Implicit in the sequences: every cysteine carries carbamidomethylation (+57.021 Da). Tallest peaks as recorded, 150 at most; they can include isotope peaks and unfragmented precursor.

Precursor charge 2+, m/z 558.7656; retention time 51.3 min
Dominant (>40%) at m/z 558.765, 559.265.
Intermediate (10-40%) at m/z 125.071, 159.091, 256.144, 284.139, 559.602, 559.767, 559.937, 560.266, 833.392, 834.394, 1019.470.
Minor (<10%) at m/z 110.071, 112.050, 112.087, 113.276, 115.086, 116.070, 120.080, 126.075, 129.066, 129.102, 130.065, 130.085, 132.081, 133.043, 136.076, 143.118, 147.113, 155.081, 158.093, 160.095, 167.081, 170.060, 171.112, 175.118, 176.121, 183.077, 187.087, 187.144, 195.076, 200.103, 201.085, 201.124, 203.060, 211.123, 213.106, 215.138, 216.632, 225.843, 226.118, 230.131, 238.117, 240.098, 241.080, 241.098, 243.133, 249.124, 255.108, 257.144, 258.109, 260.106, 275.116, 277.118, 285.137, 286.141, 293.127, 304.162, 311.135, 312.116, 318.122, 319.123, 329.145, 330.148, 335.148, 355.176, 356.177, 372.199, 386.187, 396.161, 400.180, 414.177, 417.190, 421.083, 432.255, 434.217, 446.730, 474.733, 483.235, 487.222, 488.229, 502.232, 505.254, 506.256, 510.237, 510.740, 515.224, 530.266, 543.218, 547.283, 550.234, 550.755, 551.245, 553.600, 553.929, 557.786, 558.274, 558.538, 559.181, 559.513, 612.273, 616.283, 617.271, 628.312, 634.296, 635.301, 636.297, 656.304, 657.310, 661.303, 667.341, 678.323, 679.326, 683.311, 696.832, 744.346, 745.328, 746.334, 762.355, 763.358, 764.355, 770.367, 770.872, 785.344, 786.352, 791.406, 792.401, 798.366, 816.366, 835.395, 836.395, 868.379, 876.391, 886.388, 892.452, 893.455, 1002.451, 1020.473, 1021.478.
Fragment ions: 112.09 imm. R-NH3, 133.04 imm. C(cam), 143.12 AV-CO internal, 158.09 y1-NH3, 159.09 imm. W, 160.10 imm. W isotope, 171.11 AV internal, 175.12 y1, 176.12 y1 isotope, 183.08 EA-H2O internal, 200.10 AQ internal, 201.09 EA internal, 240.10 QE-H2O internal, 256.14 a2, 258.11 QE internal, 260.11 VC internal, 284.14 b2, 311.14 AQE-H2O internal, 318.12 y2-NH3, 319.12 y2-NH3 isotope, 329.15 AQE internal, 330.15 AQE internal isotope, 335.15 y2, 355.18 b3, 356.18 b3 isotope, 400.18 AQEA internal, 417.19 y3-NH3, 434.22 y3, 483.24 b4, 488.23 y4-NH3, 505.25 y4, 506.26 y4 isotope, 510.24 y8++, 510.74 y8++ isotope, 515.22 WAQE internal, 558.77 precursor++, 559.27 precursor++ isotope, 559.77 precursor++ 2nd isotope, 560.27 precursor++ 3rd isotope, 612.27 b5, 616.28 y5-H2O, 617.27 y5-NH3, 634.30 y5, 635.30 y5 isotope, 683.31 b6, 744.35 y6-H2O, 745.33 y6-NH3, 746.33 y6-NH3 isotope, 762.36 y6, 763.36 y6 isotope, 764.36 y6 2nd isotope, 816.37 y7-NH3, 833.39 y7, 834.39 y7 isotope, 835.40 y7 2nd isotope, 836.40 y7 3rd isotope, 1002.45 y8-NH3, 1019.47 y8, 1020.47 y8 isotope, 1021.48 y8 2nd isotope
Sequence: PWAQEAVCR (prob. 0.99)
Matched intensity: 69%; Bonds covered: 8 of 8; Organism: Homo sapiens; Termini: one end was not made by the enzyme; Residues the ladder does not order: none

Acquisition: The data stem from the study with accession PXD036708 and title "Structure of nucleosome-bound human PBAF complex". Sample species: Homo sapiens. Recorded for this sample: strain: Expi293F; material: purified recombinant PBAF complex bound to acetylated nucleosome; treatment: DSS cross-linking with ADP-BeF3. The peptides result from digestion with trypsin. Mass spectrometer: Q Exactive. Fragmentation method: HCD.